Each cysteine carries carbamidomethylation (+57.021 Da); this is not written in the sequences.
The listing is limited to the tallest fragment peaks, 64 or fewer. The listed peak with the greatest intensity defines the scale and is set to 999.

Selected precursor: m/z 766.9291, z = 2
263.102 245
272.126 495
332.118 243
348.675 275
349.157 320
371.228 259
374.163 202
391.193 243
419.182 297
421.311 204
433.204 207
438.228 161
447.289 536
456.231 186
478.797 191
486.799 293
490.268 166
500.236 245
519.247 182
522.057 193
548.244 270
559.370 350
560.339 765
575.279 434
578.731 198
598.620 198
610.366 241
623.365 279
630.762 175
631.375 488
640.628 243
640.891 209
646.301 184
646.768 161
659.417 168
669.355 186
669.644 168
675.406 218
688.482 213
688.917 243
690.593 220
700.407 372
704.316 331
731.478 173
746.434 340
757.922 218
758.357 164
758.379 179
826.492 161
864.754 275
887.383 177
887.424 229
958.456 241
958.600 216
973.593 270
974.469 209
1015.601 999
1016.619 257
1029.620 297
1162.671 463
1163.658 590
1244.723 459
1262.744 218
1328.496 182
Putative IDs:
#1 DGVVFGVEKLVLSK[Carbamyl] [30%]
#2 DGVVFGVEK[Carbamyl]LVLSK [5%]
#3 another sequence or form [65%]
The doubt is over which residue is modified.
Precursor neutral mass: 1531.844 Da
Assigned peaks, taking the likeliest candidate: y9 at 1015.601, b3 at 272.126, y11^2 at 631.375, y10 at 1162.671, y11-NH3 at 1244.723, b6 at 575.279, y13-H2O^2 at 700.407, EKL internal at 371.228, precursor-H2O^2 at 757.922, y8 at 958.600, FGVE internal at 433.204

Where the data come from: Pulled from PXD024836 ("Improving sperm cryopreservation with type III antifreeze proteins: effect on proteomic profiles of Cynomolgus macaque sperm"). Experimental condition: organism: Macaca fascicularis; material: sperm. Digestion enzyme: trypsin. The instrument in this experiment was timsTOF Pro.